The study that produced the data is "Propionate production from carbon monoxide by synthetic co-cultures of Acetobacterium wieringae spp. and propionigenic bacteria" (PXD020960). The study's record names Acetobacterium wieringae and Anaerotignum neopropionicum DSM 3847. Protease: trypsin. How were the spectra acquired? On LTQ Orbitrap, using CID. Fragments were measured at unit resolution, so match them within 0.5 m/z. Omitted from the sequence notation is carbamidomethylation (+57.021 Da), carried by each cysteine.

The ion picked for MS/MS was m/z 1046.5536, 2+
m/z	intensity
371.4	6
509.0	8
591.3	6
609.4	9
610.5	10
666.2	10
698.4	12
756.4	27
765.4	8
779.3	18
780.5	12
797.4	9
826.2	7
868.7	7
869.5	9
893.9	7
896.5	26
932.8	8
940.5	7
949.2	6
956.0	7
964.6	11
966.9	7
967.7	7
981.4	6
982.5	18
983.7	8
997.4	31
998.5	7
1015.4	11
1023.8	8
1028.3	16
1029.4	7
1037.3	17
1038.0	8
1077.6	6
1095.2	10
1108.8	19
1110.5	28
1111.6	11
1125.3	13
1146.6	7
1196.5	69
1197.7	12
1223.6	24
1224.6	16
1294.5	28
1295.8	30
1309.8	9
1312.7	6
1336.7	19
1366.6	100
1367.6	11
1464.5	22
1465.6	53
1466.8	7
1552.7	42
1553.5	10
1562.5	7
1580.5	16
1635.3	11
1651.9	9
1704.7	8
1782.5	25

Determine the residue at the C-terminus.
That is tyrosine (Y).

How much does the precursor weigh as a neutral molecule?
Taking the proton mass 1.00728 off the m/z and then multiplying by 2 gives 2091.093 Da.

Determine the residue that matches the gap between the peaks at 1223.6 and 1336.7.
The gap amounts to 113.1; the matching residue is leucine or isoleucine (L/I) at residue mass 113.1.

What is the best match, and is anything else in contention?
IGIGAQSVGIAQGAIDEAMKY - very likely

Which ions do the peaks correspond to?
a8 = 698.4; y6 = 756.4; b9-18 = 765.4; y7 = 869.5; b10 = 896.5; y8 = 940.5; b20^2 = 956.0; y9 = 997.4; y9 M+1 = 998.5; prec-18^2 = 1037.3; b12-18 = 1077.6; y11 = 1196.5; b14 = 1223.6; b14 M+1 = 1224.6; y12 = 1309.8; b15 = 1336.7; y13 = 1366.6; y13 M+1 = 1367.6; y14 = 1465.6; y15 = 1552.7; b18 = 1651.9

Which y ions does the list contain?
y6, y7, y8, y9, y11, y12, y13, y14 and y15.